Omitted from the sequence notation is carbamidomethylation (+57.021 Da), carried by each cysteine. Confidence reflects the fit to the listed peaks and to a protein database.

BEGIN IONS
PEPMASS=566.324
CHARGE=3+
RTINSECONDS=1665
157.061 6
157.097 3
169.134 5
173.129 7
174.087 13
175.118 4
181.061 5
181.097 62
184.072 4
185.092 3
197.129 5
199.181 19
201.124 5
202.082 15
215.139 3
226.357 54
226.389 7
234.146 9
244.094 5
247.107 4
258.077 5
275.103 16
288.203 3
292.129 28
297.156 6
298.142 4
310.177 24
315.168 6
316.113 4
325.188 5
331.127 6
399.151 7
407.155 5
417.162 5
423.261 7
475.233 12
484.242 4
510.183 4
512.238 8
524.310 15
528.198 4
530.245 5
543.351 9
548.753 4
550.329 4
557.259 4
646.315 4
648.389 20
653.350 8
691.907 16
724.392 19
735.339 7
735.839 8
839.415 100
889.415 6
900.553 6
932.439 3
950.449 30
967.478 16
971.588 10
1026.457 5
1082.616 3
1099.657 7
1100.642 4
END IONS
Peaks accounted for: 234.146 is y2 +SK | 543.351 is y5 +PLV | 900.553 is y8 +TQK | 971.588 is y9 +A | 1099.657 is y10 +Q | 550.329 is y10 2+ | 648.389 is y12 2+ +PV | 691.907 is y13 2+ +S | 202.082 is b2 +NS | 315.168 is b3 +L | 215.139 is y4-NH3 2+ | 1082.616 is y10-NH3 | 184.072 is b2-H2O | 297.156 is b3-H2O | 298.142 is b3-NH3 | 174.087 is a2
Peptide: NSLSPVQATQKPLVSK
Confidence: near certain, 99%
Modifications: none | Formula: C74H129N21O24 | Theoretical neutral mass: 1695.9519 Da | Bonds covered: 8 of 15 | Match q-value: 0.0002 | Protein match: Ladinin-1 (LAD1, O00515) | Observed mass: 1695.950 Da
Apparently also in the isolation window: YQDAETLYK (2+), giving 292.129 is b2 | 310.177 is y2 | 407.155 is b3 | 423.261 is y3 | 524.310 is y4 | 653.350 is y5 | 724.392 is y6 | 839.415 is y7 | 967.478 is y8

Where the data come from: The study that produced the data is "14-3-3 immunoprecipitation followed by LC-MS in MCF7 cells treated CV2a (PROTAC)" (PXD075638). The biological source of the sample is Homo sapiens. The sample: strain: MCF7; material: cells; extract: pan-14-3-3 immunoprecipitation. Proteolysis: trypsin. Peptides were fragmented with HCD and the spectra were recorded on Orbitrap Exploris 480.